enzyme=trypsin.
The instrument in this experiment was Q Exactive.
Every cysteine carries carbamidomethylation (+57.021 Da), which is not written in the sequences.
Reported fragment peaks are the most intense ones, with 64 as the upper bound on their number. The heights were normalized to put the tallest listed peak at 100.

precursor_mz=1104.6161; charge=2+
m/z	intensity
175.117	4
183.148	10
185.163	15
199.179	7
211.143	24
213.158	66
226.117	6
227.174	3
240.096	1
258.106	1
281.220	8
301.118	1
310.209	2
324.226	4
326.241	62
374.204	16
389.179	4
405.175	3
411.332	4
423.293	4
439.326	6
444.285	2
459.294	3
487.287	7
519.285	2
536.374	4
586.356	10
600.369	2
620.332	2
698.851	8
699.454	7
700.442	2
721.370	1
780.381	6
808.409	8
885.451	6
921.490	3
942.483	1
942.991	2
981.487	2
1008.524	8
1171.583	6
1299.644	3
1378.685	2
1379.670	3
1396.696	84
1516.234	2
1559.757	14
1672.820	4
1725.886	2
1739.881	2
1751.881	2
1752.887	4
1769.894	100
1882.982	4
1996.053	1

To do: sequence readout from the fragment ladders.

The neutral mass calculated from the precursor m/z 1104.6161 and charge 2+ is 2207.218 Da.

Start at 19.018 (water plus a proton) and follow the y series from the C-terminus:
y1 175.117: +156.099 = R
y 519.285: +344.168 = an unread stretch
y 620.332: +101.047 = T
y 808.409: +188.077 = a gap that could be G + M, or S + T
y 921.490: +113.081 = L/I
y 1008.524: +87.034 = S
y 1171.583: +163.059 = Y
y 1299.644: +128.061 = Q
y 1396.696: +97.052 = P
y 1559.757: +163.061 = Y
y 1769.894: +210.137 = a gap that could be L/I + P
y 1882.982: +113.088 = L/I
y 1996.053: +113.071 = L/I
Going from the last y ion to the whole peptide (MH+): 212.17 = a gap that could be L/I + V

From a start of one proton (1.007), the b ions read from the N-terminal end:
b2 213.158: +212.151 = a gap that could be L/I + V
b3 326.241: +113.083 = L/I
b4 439.326: +113.085 = L/I
b5 536.374: +97.048 = P

From b 536.374, y 1559.757 and the neutral mass: 113.10 = L/I

Partial sequence: [212.151]LLPLYPQYSL[188.077]T[344.168]R. Mass does not tell L from I, so L stands for either.

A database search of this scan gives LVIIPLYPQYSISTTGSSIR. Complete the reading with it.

212.151 = LV (calculated 212.152)
188.077 = ST (calculated 188.080)
344.168 = GSSI (calculated 344.170)
Whole peptide: calculated 2207.220 Da, measured 2207.218.

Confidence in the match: 0.99
Labelled peaks: 175.117 = y(1), 183.148 = internal IP-CO, 185.163 = a(2), 199.179 = internal II-CO, 211.143 = internal IP, 213.158 = b(2), 226.117 = internal PQ, 227.174 = internal II, 324.226 = internal IIP, 326.241 = b(3), 374.204 = internal PLY, 389.179 = internal YPQ, 411.332 = a(4), 423.293 = internal VIIP, 439.326 = b(4), 487.287 = internal IPLY, 519.285 = y(5), 536.374 = b(5), 620.332 = y(6), 698.851 = y(13)^2+, 780.381 = y(14)^2+, 808.409 = y(8), 885.451 = y(16)^2+, 921.490 = y(9), 1008.524 = y(10), 1171.583 = y(11), 1299.644 = y(12), 1378.685 = y(13)-H2O, 1379.670 = y(13)-NH3, 1396.696 = y(13), 1559.757 = y(14), 1751.881 = y(16)-H2O, 1752.887 = y(16)-H2O iso1, 1769.894 = y(16), 1882.982 = y(17), 1996.053 = y(18)